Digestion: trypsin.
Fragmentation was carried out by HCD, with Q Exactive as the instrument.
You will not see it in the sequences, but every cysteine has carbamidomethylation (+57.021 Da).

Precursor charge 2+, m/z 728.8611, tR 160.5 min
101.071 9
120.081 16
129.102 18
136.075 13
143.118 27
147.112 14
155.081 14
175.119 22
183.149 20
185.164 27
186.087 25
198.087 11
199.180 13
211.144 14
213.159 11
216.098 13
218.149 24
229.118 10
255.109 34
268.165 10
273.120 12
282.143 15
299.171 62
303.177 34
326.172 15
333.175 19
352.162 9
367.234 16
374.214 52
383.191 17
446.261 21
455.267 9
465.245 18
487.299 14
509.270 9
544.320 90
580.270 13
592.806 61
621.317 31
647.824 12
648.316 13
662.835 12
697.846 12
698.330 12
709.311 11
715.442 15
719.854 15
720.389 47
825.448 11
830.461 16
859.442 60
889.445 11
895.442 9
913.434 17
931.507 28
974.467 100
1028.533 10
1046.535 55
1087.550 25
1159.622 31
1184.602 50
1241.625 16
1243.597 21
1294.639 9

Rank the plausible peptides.
GGTGPLDEWGIAGAR [confident, 99%]

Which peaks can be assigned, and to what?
[(175.12, "y1"), (303.18, "y3"), (374.21, "y4"), (487.30, "y5"), (544.32, "y6"), (859.44, "y8"), (974.47, "y9"), (1087.55, "y10"), (1184.60, "y11"), (592.81, "y11^2"), (1241.63, "y12"), (621.32, "y12^2"), (216.10, "b3"), (273.12, "b4"), (662.84, "y13-H2O^2"), (198.09, "b3-H2O"), (255.11, "b4-H2O"), (352.16, "b5-H2O"), (465.25, "b6-H2O"), (580.27, "b7-H2O"), (709.31, "b8-H2O"), (719.85, "precursor-H2O^2"), (155.08, "internal GP"), (183.15, "internal PL-CO"), (211.14, "internal PL"), (229.12, "internal LD"), (268.17, "internal GPL"), (299.17, "internal GIAG"), (326.17, "internal PLD"), (383.19, "internal GPLD")]